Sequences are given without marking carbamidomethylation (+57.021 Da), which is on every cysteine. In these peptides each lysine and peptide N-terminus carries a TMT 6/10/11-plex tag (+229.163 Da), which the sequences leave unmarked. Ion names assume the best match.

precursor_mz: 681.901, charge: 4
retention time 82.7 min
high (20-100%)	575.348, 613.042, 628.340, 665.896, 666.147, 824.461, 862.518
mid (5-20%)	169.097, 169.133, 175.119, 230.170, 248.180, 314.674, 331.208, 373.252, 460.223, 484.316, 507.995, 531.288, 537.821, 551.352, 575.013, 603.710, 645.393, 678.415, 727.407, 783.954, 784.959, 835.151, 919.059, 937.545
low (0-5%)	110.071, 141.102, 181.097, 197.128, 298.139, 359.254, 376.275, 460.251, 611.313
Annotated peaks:
| m/z | ion |
|---|---|
| 628.340 | y6 |
| 666.147 | parent-CH4SO++++ 13C |
| 824.461 | y8 |
| 665.896 | parent-CH4SO++++ |
| 230.170 | cleaved tag |
| 331.208 | y3 |
| 175.119 | y1 |
| 314.674 | y6++ |
| 937.545 | y9 |
| 373.252 | b3++ |
| 531.288 | y5 |
| 727.407 | y7 |
| 611.313 | y6-NH3 |
| 298.139 | int PAE |
| 460.251 | y4 |
Candidate peptides:
1. ASKPM[Oxidation]KPAASDLPVPAEGVR | 0.90
Modified residues: oxidation on M5
Chemical formula: C112[13C]12H209N28[15N]3O34S
Intensity explained: 46%
Backbone bonds with an ion: 9 of 19
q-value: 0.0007
Source protein: Caldesmon 1 (Cald1, E9QA15)
Precursor neutral mass: 2723.575 Da
Stretches of unproven order: A1-K3, P4-D11, G18-V19

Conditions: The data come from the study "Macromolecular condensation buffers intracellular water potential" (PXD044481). Taxonomy: Mus musculus. Sample details: material: primary lung fibroblasts; tmt channels: control, hypoosmotic, hyperosmotic, low temperature, high temperature (duplicates) mixed in one run. The proteins had been digested by trypsin. Measured on Q Exactive (HCD).